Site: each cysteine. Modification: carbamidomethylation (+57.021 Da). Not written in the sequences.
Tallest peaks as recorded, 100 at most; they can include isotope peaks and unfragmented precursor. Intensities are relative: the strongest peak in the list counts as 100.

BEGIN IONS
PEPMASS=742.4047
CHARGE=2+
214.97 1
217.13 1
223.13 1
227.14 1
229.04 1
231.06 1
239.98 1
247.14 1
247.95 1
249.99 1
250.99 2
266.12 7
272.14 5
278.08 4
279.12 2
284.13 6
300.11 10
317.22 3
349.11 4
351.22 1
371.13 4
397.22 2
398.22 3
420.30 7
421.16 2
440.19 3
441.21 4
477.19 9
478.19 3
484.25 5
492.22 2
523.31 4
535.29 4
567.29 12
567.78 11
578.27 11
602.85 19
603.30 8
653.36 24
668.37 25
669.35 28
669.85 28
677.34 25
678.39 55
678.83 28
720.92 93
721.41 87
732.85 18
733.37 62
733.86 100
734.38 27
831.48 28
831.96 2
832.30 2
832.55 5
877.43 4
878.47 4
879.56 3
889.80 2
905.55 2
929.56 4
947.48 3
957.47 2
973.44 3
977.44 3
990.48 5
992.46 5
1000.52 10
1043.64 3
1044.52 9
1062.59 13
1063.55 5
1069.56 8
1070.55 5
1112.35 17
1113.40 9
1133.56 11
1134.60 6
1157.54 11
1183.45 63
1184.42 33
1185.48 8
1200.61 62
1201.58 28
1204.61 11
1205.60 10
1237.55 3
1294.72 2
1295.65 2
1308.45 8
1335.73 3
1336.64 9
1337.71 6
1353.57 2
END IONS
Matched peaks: 284.13: y2; 397.22: y3; 484.25: y4; 668.37: y6; 831.48: y7; 1043.64: y9; 441.21: b4; 653.36: b6; 1000.52: b9; 1200.61: b11; 669.35: b12^2; 266.12: y2-H2O; 1069.56: b10-H2O; 733.86: precursor-H2O^2; 1201.58: b11+i
Match: [Carbamyl]-ALGRPDYLASLHK
Match confidence: tentative
Competing matches: nothing close

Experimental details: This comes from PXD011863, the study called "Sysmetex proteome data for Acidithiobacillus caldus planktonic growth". Species: Acidithiobacillus caldus. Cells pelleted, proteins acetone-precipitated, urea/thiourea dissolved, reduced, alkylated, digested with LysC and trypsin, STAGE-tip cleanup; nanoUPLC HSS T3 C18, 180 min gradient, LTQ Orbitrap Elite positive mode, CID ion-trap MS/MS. Experimental condition: material: planktonic cells. The proteins underwent trypsin digestion. Measurements were performed with LTQ Orbitrap Elite as the instrument. Expect fragment mass errors of up to 0.5 m/z.